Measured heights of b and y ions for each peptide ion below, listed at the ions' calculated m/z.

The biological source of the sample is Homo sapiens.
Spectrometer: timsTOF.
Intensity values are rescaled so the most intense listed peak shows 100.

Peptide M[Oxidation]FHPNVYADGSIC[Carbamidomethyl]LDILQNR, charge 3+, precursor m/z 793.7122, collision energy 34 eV
289.162 ... 68 [y2]
417.220 ... 28 [y3]
618.261 ... 35 [b11^2+]
644.838 ... 35 [y11^2+]
702.351 ... 24 [y12^2+]
742.334 ... 32 [b6]
754.818 ... 43 [b13^2+]
758.416 ... 22 [y6]
868.874 ... 54 [b15^2+]
871.500 ... 8 [y7]
905.397 ... 100 [b7]
925.416 ... 50 [b16^2+]
1031.530 ... 34 [y8]
1235.515 ... 30 [b11]

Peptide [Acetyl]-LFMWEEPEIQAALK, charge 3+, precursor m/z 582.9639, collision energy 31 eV
434.211 ... 100 [b3]
435.258 ... 82 [y8^2+]
643.414 ... 84 [y6]
772.456 ... 82 [y7]
869.509 ... 75 [y8]
878.375 ... 85 [b6]
998.552 ... 62 [y9]

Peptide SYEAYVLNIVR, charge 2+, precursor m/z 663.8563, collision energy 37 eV
251.103 ... 8 [b2]
274.187 ... 38 [y2]
380.145 ... 52 [b3]
387.271 ... 35 [y3]
451.182 ... 30 [b4]
501.314 ... 29 [y4]
614.246 ... 9 [b5]
614.398 ... 55 [y5]
713.467 ... 100 [y6]
876.530 ... 60 [y7]
947.567 ... 26 [y8]
1076.610 ... 12 [y9]

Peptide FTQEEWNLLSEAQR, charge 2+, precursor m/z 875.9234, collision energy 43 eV
374.215 ... 92 [y3]
503.257 ... 60 [y4]
506.225 ... 98 [b4]
590.289 ... 67 [y5]
635.267 ... 65 [b5]
703.373 ... 58 [y6]
816.457 ... 49 [y7]
821.346 ... 59 [b6]
930.500 ... 53 [y8]
935.389 ... 90 [b7]
1048.473 ... 41 [b8]
1116.580 ... 100 [y9]
1161.557 ... 55 [b9]
1245.622 ... 39 [y10]
1374.665 ... 91 [y11]

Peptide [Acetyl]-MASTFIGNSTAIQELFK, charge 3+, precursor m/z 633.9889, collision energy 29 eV
407.265 ... 54 [y3]
536.308 ... 53 [y4]
664.366 ... 100 [y5]
777.451 ... 53 [y6]
848.488 ... 63 [y7]
949.535 ... 38 [y8]
1036.567 ... 85 [y9]

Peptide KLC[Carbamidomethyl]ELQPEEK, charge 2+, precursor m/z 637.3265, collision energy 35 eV
276.155 ... 41 [y2]
402.217 ... 74 [b3]
405.198 ... 50 [y3]
502.251 ... 100 [y4]
531.260 ... 48 [b4]
630.309 ... 28 [y5]
644.344 ... 46 [b5]
743.393 ... 44 [y6]
772.402 ... 39 [b6]
869.455 ... 40 [b7]
872.436 ... 35 [y7]
998.498 ... 17 [b8]
1032.467 ... 74 [y8]
1127.540 ... 28 [b9]
1145.551 ... 57 [y9]

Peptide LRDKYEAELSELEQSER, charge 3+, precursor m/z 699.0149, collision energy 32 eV
391.194 ... 56 [y3]
403.214 ... 83 [b6^2+]
445.714 ... 60 [y7^2+]
503.254 ... 51 [b8^2+]
513.314 ... 100 [b4]
519.252 ... 43 [y4]
610.294 ... 45 [y10^2+]
648.295 ... 63 [y5]
676.378 ... 60 [b5]
724.375 ... 58 [b12^2+]
761.379 ... 69 [y6]
805.420 ... 60 [b6]
890.421 ... 62 [y7]
913.426 ... 31 [y15^2+]
977.453 ... 7 [y8]
1005.500 ... 40 [b8]
1090.537 ... 34 [y9]
1118.584 ... 14 [b9]

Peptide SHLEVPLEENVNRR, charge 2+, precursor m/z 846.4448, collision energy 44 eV
225.098 ... 58 [b2]
331.220 ... 52 [y2]
338.182 ... 88 [b3]
467.225 ... 100 [b4]
566.293 ... 45 [b5]
1034.515 ... 23 [b9]
1126.596 ... 31 [y9]
1517.771 ... 67 [b13]

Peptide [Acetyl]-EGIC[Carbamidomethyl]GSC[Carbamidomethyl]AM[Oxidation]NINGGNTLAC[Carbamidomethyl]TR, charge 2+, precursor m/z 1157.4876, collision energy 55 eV
436.197 ... 32 [y3]
507.234 ... 100 [y4]
620.318 ... 43 [y5]
721.366 ... 76 [y6]
877.318 ... 50 [b8]
892.431 ... 22 [y8]
949.452 ... 40 [y9]

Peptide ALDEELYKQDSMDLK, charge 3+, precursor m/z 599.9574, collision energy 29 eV
482.742 ... 100 [y8^2+]
506.264 ... 67 [y4]
558.241 ... 51 [b5]
620.816 ... 84 [y10^2+]
685.337 ... 88 [y11^2+]
708.323 ... 67 [y6]
749.858 ... 39 [y12^2+]
807.372 ... 84 [y13^2+]
836.382 ... 40 [y7]
863.914 ... 40 [y14^2+]
964.477 ... 37 [y8]
1127.540 ... 40 [y9]